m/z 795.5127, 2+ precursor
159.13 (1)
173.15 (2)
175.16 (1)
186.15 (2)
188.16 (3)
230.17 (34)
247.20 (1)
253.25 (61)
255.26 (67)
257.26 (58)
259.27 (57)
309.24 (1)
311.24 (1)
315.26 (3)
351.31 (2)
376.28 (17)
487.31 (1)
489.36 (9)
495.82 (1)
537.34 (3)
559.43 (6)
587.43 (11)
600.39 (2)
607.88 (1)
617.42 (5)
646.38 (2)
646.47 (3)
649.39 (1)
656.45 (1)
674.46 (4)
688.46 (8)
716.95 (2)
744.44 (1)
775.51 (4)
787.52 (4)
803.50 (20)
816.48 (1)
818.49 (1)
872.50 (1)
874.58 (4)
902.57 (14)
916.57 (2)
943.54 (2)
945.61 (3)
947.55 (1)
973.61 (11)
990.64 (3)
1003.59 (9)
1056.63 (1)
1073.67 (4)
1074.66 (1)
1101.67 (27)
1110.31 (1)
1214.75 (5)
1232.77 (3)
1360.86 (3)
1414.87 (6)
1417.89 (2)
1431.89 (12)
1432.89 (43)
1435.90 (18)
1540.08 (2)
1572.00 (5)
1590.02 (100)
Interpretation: [+229.1629]-K[+229.1629]SEVAQIK[+229.1629]
ID confidence: 99%
Modified residues: a TMT 6/10/11-plex tag on the N-terminus, a TMT 6/10/11-plex tag on K1 and a TMT 6/10/11-plex tag on K8
Chemical formula: C63[13C]12H131N14[15N]3O19
Monoisotopic mass: 1589.0121 Da
Precursor error: -0.8 ppm
From protein: Cupin type-1 domain-containing protein (KIW84_061704, A0A9D4W4Y0)
Protein positions: 551-558
Peaks accounted for: cleaved tag = 230.17; y1 = 376.28; b5 2+ = 487.31; y2 = 489.36; a1 = 559.43; b1 = 587.43; y3-NH3 = 600.39; b7 2+ = 607.88; y3 = 617.42; a2 = 646.47; b2-H2O = 656.45; b2 = 674.46; y4 = 688.46; a3 = 775.51; y5 = 787.52; b3 = 803.50; a4 = 874.58; b4 = 902.57; y6 = 916.57; a5 = 945.61; b5 = 973.61; y7 = 1003.59; a6 = 1073.67; b6 = 1101.67; b7 = 1214.75; parent = 1590.02

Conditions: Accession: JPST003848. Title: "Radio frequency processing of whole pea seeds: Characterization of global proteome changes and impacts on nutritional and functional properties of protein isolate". The origin of the sample is Lathyrus oleraceus subsp. oleraceus. Sample details: material: seed protein isolate. The sample was digested using trypsin. Acquired on Q Exactive.